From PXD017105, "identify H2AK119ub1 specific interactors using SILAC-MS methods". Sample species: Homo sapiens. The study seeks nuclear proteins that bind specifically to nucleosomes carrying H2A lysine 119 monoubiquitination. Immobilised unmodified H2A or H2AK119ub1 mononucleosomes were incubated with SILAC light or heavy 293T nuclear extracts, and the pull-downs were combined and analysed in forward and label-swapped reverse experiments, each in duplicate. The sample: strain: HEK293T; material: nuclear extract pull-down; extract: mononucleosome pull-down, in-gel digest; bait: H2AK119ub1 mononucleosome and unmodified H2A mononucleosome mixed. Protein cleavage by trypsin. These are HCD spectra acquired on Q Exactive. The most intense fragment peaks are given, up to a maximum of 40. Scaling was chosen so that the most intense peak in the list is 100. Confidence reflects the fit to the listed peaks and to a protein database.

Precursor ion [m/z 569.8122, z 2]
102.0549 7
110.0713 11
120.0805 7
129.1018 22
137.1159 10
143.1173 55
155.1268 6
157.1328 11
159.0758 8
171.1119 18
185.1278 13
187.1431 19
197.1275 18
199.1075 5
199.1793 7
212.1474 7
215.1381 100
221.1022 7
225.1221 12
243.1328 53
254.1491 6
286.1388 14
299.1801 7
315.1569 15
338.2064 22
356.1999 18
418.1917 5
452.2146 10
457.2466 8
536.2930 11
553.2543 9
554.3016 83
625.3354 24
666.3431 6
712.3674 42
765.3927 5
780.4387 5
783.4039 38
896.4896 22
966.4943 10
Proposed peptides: {"ELLASAPTGSGK(+8)": 0.99}
Elemental formula: C42[13C]6H83N11[15N]2O18; Bond coverage: 10 of 11; Source protein: Probable ATP-dependent RNA helicase DDX52 (DDX52, Q9Y2R4); Location: 204-215; Organism: Homo sapiens; Measured neutral mass: 1137.610 Da; Order taken from the database: E1-L2
Interpreted peaks: {"155.1268": "y1 +K(+8)", "212.1474": "y2 +G", "299.1801": "y3 +S", "356.1999": "y4 +G", "457.2466": "y5 +T", "554.3016": "y6 +P", "625.3354": "y7 +A", "712.3674": "y8 +S", "783.4039": "y9 +A", "896.4896": "y10 +L", "243.1328": "b2 +EL", "137.1159": "y1-H2O", "536.2930": "y6-H2O", "765.3927": "y9-H2O", "225.1221": "b2-H2O", "338.2064": "b3-H2O", "102.0549": "a1", "215.1381": "a2", "157.1328": "internal LA-CO", "159.0758": "internal AS", "171.1119": "internal PT-CO", "185.1278": "internal LA", "199.1075": "internal PT"}